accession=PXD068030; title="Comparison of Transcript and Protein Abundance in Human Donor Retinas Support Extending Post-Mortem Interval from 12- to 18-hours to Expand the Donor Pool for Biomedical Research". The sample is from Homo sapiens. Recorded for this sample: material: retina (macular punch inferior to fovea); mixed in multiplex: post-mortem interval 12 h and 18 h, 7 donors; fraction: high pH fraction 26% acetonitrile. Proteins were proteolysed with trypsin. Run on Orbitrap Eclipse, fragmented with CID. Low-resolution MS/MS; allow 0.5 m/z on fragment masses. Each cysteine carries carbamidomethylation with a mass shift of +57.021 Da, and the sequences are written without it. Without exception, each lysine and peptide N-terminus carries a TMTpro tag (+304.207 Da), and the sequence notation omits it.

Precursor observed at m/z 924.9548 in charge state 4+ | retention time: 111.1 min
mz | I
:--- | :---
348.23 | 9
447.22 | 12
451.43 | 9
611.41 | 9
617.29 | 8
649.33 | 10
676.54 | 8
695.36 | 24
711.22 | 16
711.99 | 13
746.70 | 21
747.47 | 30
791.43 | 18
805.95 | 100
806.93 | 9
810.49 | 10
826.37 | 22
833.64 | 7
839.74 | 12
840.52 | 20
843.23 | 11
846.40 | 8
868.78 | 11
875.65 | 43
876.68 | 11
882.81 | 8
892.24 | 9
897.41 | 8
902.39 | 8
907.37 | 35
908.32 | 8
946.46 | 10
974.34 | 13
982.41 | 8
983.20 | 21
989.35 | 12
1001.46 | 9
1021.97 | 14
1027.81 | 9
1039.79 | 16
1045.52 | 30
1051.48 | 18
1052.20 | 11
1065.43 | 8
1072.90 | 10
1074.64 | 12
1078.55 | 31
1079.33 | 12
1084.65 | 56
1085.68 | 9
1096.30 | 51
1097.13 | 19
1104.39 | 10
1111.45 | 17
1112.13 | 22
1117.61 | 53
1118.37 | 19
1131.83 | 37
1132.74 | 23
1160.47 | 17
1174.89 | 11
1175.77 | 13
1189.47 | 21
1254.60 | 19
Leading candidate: DDNPSLQFEAAWALTNIASGTSEQTQAVVQSN, probability 90%
Matched intensity: 22%
Cleavages seen: 15 of 31
Protein: Importin subunit alpha-3 (KPNA4, O00629)
Position in protein: 126-157
Protein's organism: Homo sapiens
Neutral mass: 3695.790 Da
Cleavage: one end was not made by the enzyme
Order not shown by the fragments: D1-N3, P4-S5, F8-A13, L14-T15, S19-T21, S22-E23, T25-Q26, A27-V28, Q30-N32
Ion assignments: y3 = 348.23 | y4 = 447.22 | y6 = 617.29 | b3 = 649.33 | b5 = 833.64 | y8 = 846.40 | b13^2+ = 875.65 | b6 = 946.46 | y9 = 974.34 | b15^2+ = 982.41 | b16^2+ = 1039.79 | b7 = 1074.64 | b17^2+ = 1096.30 | b18^2+ = 1131.83 | b21^2+ = 1254.60